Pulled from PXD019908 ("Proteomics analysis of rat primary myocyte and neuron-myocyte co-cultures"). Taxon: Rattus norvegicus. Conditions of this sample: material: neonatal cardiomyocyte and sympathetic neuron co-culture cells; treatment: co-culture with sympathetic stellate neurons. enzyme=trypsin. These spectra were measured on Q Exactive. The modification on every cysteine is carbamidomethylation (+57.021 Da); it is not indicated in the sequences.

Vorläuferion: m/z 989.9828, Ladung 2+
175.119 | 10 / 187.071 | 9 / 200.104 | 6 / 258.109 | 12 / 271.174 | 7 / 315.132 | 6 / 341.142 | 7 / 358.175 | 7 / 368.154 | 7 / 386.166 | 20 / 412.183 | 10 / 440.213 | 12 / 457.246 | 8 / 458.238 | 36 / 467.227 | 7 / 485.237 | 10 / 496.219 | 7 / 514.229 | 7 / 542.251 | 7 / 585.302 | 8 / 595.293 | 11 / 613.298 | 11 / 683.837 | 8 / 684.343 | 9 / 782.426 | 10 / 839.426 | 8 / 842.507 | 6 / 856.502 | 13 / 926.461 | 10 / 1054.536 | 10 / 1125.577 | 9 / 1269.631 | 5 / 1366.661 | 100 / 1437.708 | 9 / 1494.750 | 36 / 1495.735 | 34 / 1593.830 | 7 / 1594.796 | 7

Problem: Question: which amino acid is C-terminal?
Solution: R = arginine.

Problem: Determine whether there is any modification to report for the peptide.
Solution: Negative.

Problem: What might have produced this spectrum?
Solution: {"GEAGAVGAPGSAGASGPGGLPGER": "very high"}

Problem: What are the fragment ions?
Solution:
- 175.119: y1
- 458.238: y4
- 782.426: y8
- 839.426: y9
- 926.461: y10
- 1054.536: y12
- 1125.577: y13
- 1269.631: y15
- 1366.661: y16
- 683.837: y16²⁺
- 1437.708: y17
- 1494.750: y18
- 187.071: b2
- 258.109: b3
- 315.132: b4
- 386.166: b5
- 485.237: b6
- 542.251: b7
- 613.298: b8
- 368.154: b5-H2O
- 467.227: b6-H2O
- 595.293: b8-H2O
- 358.175: a5
- 585.302: a8
- 200.104: internal-AGA
- 684.343: y16²⁺+i

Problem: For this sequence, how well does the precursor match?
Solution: The computed m/z is 989.9825; the error is therefore +0.3 ppm.

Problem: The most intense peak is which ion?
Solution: The peak at m/z 1366.661 is assigned to y16, which represents the last 16 residues (PGSAGASGPGGLPGER), charge 1+.